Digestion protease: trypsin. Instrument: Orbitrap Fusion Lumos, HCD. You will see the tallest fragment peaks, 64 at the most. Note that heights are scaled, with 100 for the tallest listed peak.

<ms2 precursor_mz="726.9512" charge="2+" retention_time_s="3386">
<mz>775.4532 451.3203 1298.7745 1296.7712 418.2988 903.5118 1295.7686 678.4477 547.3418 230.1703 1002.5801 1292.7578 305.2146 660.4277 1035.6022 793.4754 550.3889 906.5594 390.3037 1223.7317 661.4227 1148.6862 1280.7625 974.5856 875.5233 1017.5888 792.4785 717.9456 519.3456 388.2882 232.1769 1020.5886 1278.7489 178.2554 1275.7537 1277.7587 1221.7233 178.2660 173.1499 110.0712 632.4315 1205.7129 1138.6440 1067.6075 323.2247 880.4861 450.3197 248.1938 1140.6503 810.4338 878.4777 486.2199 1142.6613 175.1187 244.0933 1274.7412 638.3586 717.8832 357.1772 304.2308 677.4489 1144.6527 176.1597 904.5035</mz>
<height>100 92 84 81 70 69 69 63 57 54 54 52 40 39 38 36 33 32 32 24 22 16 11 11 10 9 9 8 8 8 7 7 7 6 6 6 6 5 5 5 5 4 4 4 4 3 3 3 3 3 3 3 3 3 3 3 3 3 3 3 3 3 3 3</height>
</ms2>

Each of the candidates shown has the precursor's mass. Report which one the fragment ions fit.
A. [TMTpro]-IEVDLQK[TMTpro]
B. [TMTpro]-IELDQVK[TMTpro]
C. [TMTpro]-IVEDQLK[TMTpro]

(B)
The b and y ions that match come to 6 for A, 12 for B and 4 for C.

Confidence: 0.99
Interpreted peaks: internal DQ = 244.0933, intact tag = 305.2146, internal LDQ = 357.1772, a1 = 390.3037, b1 = 418.2988, y1 = 451.3203, internal ELDQ = 486.2199, a2 = 519.3456, b2 = 547.3418, y2 = 550.3889, a3 = 632.4315, b3 = 660.4277, y3-NH3 = 661.4227, y3 = 678.4477, p-H2O^2+ = 717.9456, b4 = 775.4532, y4 = 793.4754, b5 = 903.5118, y5 = 906.5594, a6 = 974.5856, b6 = 1002.5801, y6-H2O = 1017.5888, y6 = 1035.6022